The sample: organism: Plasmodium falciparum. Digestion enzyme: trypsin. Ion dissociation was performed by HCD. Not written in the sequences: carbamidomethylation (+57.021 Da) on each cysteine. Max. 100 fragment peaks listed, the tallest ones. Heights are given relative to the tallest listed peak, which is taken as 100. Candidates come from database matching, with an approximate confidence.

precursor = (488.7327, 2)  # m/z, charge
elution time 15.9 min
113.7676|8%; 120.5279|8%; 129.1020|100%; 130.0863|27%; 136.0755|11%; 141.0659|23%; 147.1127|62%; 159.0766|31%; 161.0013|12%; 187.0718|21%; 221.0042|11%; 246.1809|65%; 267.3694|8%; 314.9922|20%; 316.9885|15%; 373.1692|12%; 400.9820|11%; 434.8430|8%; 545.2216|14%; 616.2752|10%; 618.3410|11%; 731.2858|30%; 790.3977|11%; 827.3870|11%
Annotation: 147.1127 y1; 246.1809 y2; 618.3410 y5; 790.3977 y7; 187.0718 b2; 731.2858 b7; 129.1020 y1-18; 130.0863 y1-17; 159.0766 a2; 373.1692 internal-DKE
Suggested sequence: GEGDKEDVK [near certain, 98%]
PTMs: none; Molecular formula: C39H65N11O18; Theoretical neutral mass: 975.4509 Da; Explained intensity: 69%; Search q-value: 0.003; Precursor neutral mass: 975.451 Da; Stretches of unproven order: G1-E2, G3-D4, K5-D7